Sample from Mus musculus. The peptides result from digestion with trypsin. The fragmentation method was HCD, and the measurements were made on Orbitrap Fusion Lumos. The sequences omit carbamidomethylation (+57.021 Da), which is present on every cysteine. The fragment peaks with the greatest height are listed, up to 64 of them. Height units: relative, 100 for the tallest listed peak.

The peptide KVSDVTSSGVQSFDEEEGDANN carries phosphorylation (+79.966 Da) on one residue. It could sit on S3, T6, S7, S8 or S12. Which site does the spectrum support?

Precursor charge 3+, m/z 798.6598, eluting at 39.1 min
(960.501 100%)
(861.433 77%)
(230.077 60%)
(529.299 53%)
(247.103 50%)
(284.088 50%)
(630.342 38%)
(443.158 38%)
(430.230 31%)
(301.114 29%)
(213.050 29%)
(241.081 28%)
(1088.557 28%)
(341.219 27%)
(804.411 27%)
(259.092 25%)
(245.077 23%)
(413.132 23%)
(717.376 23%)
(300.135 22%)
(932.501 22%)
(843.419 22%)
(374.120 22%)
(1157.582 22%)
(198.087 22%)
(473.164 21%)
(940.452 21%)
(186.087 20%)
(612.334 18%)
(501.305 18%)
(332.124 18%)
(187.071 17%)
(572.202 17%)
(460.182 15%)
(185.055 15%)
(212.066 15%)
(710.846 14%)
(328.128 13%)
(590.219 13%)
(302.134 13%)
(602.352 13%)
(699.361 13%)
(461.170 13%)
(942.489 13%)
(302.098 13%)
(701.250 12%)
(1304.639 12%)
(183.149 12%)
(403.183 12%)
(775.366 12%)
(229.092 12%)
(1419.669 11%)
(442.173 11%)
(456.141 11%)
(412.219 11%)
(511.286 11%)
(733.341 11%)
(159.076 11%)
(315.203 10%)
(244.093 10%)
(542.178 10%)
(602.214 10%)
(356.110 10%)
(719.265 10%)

On the basis of b_9 at 861.433, b_10 at 960.501 and b_11 at 1088.557, the site that fits is S12, not S8. The modification must be on S12, not on S7, to fit b_9 at 861.433, b_10 at 960.501 and b_11 at 1088.557. When tested against b_6 at 630.342, b_9 at 861.433 and b_10 at 960.501, the placement at S12 holds and the placement at T6 does not. Position of the modification: S12. Written out: KVSDVTSSGVQS(ph)FDEEEGDANN.

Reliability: secure
Labelled peaks: EG-CO internal at 159.076, AN internal at 186.087, EG internal at 187.071, y_2-H2O at 229.092, y_2-NH3 at 230.077, EE-H2O internal at 241.081, GDA internal at 244.093, DE internal at 245.077, y_2 at 247.103, EE internal at 259.092, EGD-H2O internal at 284.088, y_3-NH3 at 301.114, EGD internal at 302.098, VSD internal at 302.134, b_3 at 315.203, DEE-H2O internal at 356.110, DEE internal at 374.120, SDVT internal at 403.183, b_4-H2O at 412.219, b_4 at 430.230, y_5-NH3 at 473.164, a_5 at 501.305, b_5-H2O at 511.286, b_5 at 529.299, a_6 at 602.352, b_6-H2O at 612.334, b_6 at 630.342, b_7 at 717.376, b_8 at 804.411, b_9-H2O at 843.419, b_9 at 861.433, a_10 at 932.501, b_10-H2O at 942.489, b_10 at 960.501, b_11 at 1088.557, b_12-H3PO4 at 1157.582, b_13-H3PO4 at 1304.639, b_14-H3PO4 at 1419.669